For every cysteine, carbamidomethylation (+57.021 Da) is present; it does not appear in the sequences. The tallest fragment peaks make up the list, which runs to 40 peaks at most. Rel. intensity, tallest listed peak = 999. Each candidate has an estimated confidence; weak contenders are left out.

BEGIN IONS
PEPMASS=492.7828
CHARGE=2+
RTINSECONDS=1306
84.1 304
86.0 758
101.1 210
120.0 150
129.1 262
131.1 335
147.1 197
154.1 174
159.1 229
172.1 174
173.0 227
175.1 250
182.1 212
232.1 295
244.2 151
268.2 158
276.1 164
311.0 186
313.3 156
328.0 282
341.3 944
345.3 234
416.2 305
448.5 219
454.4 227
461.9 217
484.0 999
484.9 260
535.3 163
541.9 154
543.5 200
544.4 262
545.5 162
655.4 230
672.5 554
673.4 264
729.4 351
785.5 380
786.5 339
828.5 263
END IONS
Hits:
#1 QAIQQALGR, probability 99%
Chemical formula: C41H73N15O13 | Calculated monoisotopic mass: 983.5512 Da | Intensity explained: 46% | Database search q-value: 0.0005 | Protein match: RNA cytidine acetyltransferase (TGME49_218610, S8EUM7) | Taxon: Toxoplasma gondii | Neutral mass: 983.551 Da
What each peak is:
175.1: y1
232.1: y2
345.3: y3
416.2: y4
544.4: y5
672.5: y6
785.5: y7
313.3: b3
655.4: y6-17
182.1: b2-18
101.1: a1
172.1: a2
484.0: precursor-18(2+)
86.0: immonium L/I
673.4: y6 13C

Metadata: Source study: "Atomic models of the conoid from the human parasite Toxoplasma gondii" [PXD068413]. Species sampled: Toxoplasma gondii. Digested with trypsin. Acquisition was done on Orbitrap Eclipse. Fragment m/z values are accurate only to about 0.5.